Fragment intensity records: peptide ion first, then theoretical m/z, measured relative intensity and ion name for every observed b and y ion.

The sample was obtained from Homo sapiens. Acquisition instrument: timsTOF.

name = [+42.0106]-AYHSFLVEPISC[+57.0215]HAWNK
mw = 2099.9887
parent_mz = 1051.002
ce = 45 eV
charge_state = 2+
|| Mass || RelativeIntensity || Annotation ||
|| 261.156 || 61 || y2+ ||
|| 414.177 || 40 || b3+ ||
|| 447.235 || 38 || y3+ ||
|| 501.209 || 81 || b4+ ||
|| 518.272 || 44 || y4+ ||
|| 648.278 || 73 || b5+ ||
|| 655.331 || 24 || y5+ ||
|| 761.362 || 100 || b6+ ||
|| 815.362 || 33 || y6+ ||
|| 860.430 || 28 || b7+ ||
|| 902.394 || 12 || y7+ ||
|| 989.473 || 60 || b8+ ||
|| 1086.526 || 15 || b9+ ||
|| 1112.531 || 47 || y9+ ||
|| 1199.609 || 20 || b10+ ||
|| 1241.573 || 26 || y10+ ||
|| 1286.642 || 31 || b11+ ||
|| 1340.642 || 34 || y11+ ||
|| 1446.672 || 35 || b12+ ||
|| 1453.726 || 25 || y12+ ||
|| 1583.731 || 13 || b13+ ||
|| 1600.794 || 29 || y13+ ||
|| 1687.826 || 34 || y14+ ||
//

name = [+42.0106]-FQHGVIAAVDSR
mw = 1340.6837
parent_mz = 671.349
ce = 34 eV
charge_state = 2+
|| Mass || RelativeIntensity || Annotation ||
|| 262.151 || 100 || y2+ ||
|| 318.145 || 34 || b2+ ||
|| 455.204 || 47 || b3+ ||
|| 476.246 || 59 || y4+ ||
|| 512.225 || 61 || b4+ ||
|| 547.283 || 42 || y5+ ||
|| 611.294 || 34 || b5+ ||
|| 618.321 || 55 || y6+ ||
|| 724.378 || 33 || b6+ ||
|| 731.405 || 47 || y7+ ||
|| 795.415 || 16 || b7+ ||
|| 830.473 || 38 || y8+ ||
|| 866.452 || 35 || b8+ ||
|| 887.495 || 66 || y9+ ||
|| 1024.553 || 33 || y10+ ||
|| 1080.547 || 46 || b10+ ||
|| 1152.612 || 11 || y11+ ||
|| 1167.579 || 32 || b11+ ||
//

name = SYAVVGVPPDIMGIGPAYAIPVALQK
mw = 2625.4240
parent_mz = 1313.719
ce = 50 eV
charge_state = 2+
|| Mass || RelativeIntensity || Annotation ||
|| 421.208 || 62 || b4+ ||
|| 459.293 || 40 || y4+ ||
|| 520.277 || 70 || b5+ ||
|| 577.298 || 85 || b6+ ||
|| 655.414 || 100 || y6+ ||
|| 676.366 || 84 || b7+ ||
|| 768.498 || 34 || y7+ ||
|| 773.419 || 38 || b8+ ||
|| 1227.710 || 45 || y12+ ||
|| 1399.729 || 20 || b14+ ||
//

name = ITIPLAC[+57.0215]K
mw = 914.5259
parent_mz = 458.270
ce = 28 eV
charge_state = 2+
|| Mass || RelativeIntensity || Annotation ||
|| 215.139 || 49 || b2+ ||
|| 307.143 || 37 || y2+ ||
|| 378.181 || 38 || y3+ ||
|| 491.265 || 18 || y4+ ||
|| 588.317 || 100 || y5+ ||
|| 701.401 || 91 || y6+ ||
|| 802.449 || 26 || y7+ ||
//

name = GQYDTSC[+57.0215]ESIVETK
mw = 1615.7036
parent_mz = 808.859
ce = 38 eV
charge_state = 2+
|| Mass || RelativeIntensity || Annotation ||
|| 248.160 || 92 || y2+ ||
|| 349.151 || 46 || b3+ ||
|| 377.203 || 91 || y3+ ||
|| 464.178 || 42 || b4+ ||
|| 476.271 || 58 || y4+ ||
|| 565.225 || 100 || b5+ ||
|| 589.356 || 74 || y5+ ||
|| 652.257 || 25 || b6+ ||
|| 676.388 || 35 || y6+ ||
|| 805.430 || 42 || y7+ ||
|| 812.288 || 41 || b7+ ||
|| 941.331 || 41 || b8+ ||
|| 965.461 || 23 || y8+ ||
|| 1028.363 || 34 || b9+ ||
|| 1052.493 || 44 || y9+ ||
|| 1141.447 || 23 || b10+ ||
|| 1153.541 || 42 || y10+ ||
|| 1268.568 || 42 || y11+ ||
|| 1369.558 || 68 || b12+ ||
|| 1431.631 || 41 || y12+ ||
|| 1470.605 || 34 || b13+ ||
//

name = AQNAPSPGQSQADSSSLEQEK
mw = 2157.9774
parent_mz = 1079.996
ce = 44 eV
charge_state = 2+
|| Mass || RelativeIntensity || Annotation ||
|| 314.146 || 81 || b3+ ||
|| 385.183 || 71 || b4+ ||
|| 404.214 || 63 || y3+ ||
|| 533.257 || 100 || y4+ ||
|| 569.268 || 67 || b6+ ||
|| 733.373 || 32 || y6+ ||
|| 820.405 || 61 || y7+ ||
|| 851.401 || 65 || b9+ ||
|| 907.437 || 37 || y8+ ||
|| 1022.464 || 43 || y9+ ||
|| 1066.491 || 61 || b11+ ||
|| 1093.501 || 52 || y10+ ||
|| 1221.559 || 42 || y11+ ||
|| 1252.555 || 18 || b13+ ||
|| 1339.587 || 29 || b14+ ||
|| 1590.724 || 28 || y15+ ||
|| 1677.756 || 57 || y16+ ||
//